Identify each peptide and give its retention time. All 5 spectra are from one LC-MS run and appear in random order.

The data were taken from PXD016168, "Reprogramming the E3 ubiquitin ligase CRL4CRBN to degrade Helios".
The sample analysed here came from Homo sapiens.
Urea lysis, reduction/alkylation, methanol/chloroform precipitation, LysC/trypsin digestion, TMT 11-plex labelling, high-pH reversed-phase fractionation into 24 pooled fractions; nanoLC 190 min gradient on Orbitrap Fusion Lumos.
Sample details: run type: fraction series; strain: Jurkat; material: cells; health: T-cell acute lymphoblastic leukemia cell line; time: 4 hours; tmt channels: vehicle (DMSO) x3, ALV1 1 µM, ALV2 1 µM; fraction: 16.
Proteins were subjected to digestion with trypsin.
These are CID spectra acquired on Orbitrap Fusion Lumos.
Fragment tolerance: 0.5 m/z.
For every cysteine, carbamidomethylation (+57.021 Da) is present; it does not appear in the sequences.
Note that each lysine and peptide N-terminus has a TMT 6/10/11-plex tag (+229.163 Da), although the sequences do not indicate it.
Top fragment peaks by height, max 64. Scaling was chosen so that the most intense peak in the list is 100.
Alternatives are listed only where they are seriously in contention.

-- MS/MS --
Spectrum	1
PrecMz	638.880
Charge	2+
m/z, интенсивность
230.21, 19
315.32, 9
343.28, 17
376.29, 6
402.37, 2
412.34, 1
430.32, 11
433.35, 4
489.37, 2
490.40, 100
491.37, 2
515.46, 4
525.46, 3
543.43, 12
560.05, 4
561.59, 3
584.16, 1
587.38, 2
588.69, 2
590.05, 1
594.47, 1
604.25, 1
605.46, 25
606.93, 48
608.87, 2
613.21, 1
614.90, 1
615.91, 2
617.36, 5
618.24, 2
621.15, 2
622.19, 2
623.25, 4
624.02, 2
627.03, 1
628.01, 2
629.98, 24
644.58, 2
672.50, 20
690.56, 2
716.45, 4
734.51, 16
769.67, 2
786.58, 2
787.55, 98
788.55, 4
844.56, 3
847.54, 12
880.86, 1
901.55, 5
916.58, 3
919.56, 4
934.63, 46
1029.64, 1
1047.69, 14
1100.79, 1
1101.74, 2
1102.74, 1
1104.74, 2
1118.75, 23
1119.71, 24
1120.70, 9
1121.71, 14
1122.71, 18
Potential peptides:
- LSLEDGGK, probability 0.99
Annotation:
376.29	y1
433.35	y2
490.40	y3
605.46	y4
734.51	y5
847.54	y6
934.63	y7
343.28	b1
430.32	b2
543.43	b3
672.50	b4
787.55	b5
844.56	b6
901.55	b7
716.45	y5-H2O
916.58	y7-H2O
525.46	b3-H2O
315.32	a1
402.37	a2
515.46	a3
644.58	a4
629.98	parent-H2O 2+
491.37	y3 13C
788.55	b5 13C
Recorded at 60.4 min

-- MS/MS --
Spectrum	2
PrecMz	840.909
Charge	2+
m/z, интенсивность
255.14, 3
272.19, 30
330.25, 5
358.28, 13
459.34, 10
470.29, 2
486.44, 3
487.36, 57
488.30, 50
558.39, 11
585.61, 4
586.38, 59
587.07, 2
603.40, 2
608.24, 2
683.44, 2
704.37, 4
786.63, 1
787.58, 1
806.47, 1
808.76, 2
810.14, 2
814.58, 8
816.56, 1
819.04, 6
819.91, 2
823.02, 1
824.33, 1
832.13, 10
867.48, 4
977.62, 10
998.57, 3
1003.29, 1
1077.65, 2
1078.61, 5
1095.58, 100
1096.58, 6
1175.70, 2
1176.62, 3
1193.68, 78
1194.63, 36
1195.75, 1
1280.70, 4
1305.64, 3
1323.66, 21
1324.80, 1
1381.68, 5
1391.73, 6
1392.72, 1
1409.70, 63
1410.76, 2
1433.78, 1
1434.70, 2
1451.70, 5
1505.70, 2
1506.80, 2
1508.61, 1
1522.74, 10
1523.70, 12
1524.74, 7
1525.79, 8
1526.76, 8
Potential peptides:
- QEVPMYTDSEPR, probability 0.99
Annotation:
272.19	y2
603.40	y5
704.37	y6
867.48	y7
998.57	y8
1095.58	y9
1194.63	y10
1323.66	y11
358.28	b1
487.36	b2
586.38	b3
683.44	b4
814.58	b5
977.62	b6
1078.61	b7
1193.68	b8
1280.70	b9
1409.70	b10
1506.80	b11
255.14	y2-NH3
1077.65	y9-H2O
1305.64	y11-H2O
1391.73	b10-H2O
330.25	a1
459.34	a2
558.39	a3
1381.68	a10
832.13	parent-H2O 2+
1096.58	y9 13C
1195.75	y10 13C
1324.80	y11 13C
1410.76	b10 13C
Recorded at 44.9 min

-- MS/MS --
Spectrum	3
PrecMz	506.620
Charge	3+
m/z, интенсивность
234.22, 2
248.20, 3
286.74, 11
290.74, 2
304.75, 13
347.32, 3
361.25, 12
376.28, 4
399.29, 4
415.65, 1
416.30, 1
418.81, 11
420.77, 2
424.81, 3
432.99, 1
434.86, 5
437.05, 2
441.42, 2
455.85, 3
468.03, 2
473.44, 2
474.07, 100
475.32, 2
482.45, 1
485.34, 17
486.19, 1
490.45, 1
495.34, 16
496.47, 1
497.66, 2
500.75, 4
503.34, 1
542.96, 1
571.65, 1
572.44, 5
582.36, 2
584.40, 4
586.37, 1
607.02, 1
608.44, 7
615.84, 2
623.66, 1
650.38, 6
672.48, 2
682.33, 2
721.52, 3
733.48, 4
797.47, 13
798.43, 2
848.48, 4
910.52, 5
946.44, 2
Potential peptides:
- QHLLFM(ox)SQIR, probability 0.99
Annotation:
650.38	y5
797.47	y6
910.52	y7
455.85	y7 2+
495.34	b2
248.20	b2 2+
608.44	b3
304.75	b3 2+
721.52	b4
361.25	b4 2+
434.86	b5 2+
485.34	y4-H2O
500.75	parent-H2O 3+
486.19	y4-H2O 13C
496.47	b2 13C
798.43	y6 13C
Recorded at 58.3 min

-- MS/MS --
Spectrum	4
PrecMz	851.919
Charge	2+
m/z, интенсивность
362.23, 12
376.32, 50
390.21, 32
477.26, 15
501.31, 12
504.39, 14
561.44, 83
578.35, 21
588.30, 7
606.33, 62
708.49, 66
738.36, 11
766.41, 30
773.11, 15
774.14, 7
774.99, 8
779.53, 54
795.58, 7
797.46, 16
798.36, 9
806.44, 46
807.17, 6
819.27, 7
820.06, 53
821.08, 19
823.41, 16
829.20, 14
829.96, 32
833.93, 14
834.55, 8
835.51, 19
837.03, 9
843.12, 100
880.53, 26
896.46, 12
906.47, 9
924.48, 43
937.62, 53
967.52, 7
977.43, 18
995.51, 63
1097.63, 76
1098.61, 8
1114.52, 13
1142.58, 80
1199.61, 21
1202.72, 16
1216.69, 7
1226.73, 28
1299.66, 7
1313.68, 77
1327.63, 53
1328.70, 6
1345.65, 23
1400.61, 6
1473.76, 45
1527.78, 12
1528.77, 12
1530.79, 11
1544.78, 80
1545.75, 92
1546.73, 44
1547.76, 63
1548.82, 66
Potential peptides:
- CSECGTAFGQK, probability 0.99
Annotation:
376.32	y1
504.39	y2
561.44	y3
708.49	y4
779.53	y5
880.53	y6
937.62	y7
1097.63	y8
1226.73	y9
1313.68	y10
390.21	b1
477.26	b2
606.33	b3
766.41	b4
823.41	b5
924.48	b6
995.51	b7
1142.58	b8
1199.61	b9
1327.63	b10
588.30	b3-H2O
906.47	b6-H2O
977.43	b7-H2O
362.23	a1
578.35	a3
738.36	a4
896.46	a6
967.52	a7
1114.52	a8
1299.66	a10
843.12	parent-H2O 2+
1098.61	y8 13C
1328.70	b10 13C
Recorded at 36.7 min

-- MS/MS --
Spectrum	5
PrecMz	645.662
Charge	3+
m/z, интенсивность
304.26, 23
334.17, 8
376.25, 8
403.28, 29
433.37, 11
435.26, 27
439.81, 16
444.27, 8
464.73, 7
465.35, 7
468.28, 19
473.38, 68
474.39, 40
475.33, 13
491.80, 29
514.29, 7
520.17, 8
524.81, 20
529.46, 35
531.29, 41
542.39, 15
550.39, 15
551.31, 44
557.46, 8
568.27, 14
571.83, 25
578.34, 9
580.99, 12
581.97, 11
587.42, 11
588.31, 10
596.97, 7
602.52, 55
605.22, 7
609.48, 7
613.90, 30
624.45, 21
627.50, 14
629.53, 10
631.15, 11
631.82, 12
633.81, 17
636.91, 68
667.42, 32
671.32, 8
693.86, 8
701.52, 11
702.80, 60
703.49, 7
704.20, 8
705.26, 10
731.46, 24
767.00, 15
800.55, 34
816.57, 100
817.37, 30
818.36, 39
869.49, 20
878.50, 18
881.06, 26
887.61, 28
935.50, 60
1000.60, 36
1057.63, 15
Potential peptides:
- ALQEESLGM(ox)EAQVER, probability 0.99
Annotation:
304.26	y2
403.28	y3
531.29	y4
602.52	y5
731.46	y6
878.50	y7
439.81	y7 2+
935.50	y8
468.28	y8 2+
524.81	y9 2+
568.27	y10 2+
818.36	y14 2+
542.39	b3
800.55	b5
887.61	b6
1000.60	b7
1057.63	b8
529.46	b8 2+
667.42	b10 2+
702.80	b11 2+
767.00	b12 2+
816.57	b13 2+
881.06	b14 2+
869.49	b6-H2O
491.80	b7-H2O 2+
Recorded at 55.5 min